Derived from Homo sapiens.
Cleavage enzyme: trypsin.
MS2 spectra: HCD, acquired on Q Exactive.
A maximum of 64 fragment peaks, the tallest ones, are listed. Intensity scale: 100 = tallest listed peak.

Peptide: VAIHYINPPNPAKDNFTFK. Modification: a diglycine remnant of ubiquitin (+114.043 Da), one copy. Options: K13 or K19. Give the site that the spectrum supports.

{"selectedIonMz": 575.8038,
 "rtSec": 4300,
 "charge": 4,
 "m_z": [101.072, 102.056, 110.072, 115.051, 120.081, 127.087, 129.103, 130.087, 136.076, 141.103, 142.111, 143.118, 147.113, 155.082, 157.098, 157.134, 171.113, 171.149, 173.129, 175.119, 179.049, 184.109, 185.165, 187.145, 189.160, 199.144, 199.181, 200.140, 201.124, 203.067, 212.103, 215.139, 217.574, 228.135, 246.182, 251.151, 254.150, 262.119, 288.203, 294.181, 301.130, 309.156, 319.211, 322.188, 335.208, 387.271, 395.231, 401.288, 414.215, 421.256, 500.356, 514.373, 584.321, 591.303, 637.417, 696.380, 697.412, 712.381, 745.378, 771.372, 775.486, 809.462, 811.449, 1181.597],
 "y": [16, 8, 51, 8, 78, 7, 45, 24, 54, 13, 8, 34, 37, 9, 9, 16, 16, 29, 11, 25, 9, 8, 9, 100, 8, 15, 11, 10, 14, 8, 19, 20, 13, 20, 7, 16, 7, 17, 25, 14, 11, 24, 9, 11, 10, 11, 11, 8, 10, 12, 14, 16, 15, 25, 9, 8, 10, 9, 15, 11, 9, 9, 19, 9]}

Compatible with y_1 at 147.113, y_2 at 294.181 and y_6 at 771.372: K13. Not compatible: K19. The modification is located at K13, i.e. VAIHYINPPNPAK[GG]DNFTFK.

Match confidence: 0.99
Peak labels:
110.072 → immonium H
120.081 → immonium F
129.103 → y_1-H2O
130.087 → y_1-NH3
136.076 → immonium Y
143.118 → a_2
147.113 → y_1
171.113 → b_2
294.181 → y_2
309.156 → internal NPP
322.188 → internal AIH
395.231 → y_3
414.215 → internal IHY
421.256 → b_4
584.321 → b_5
591.303 → y_9^2+
697.412 → b_6
745.378 → y_12^2+
771.372 → y_6
811.449 → b_7
1181.597 → y_9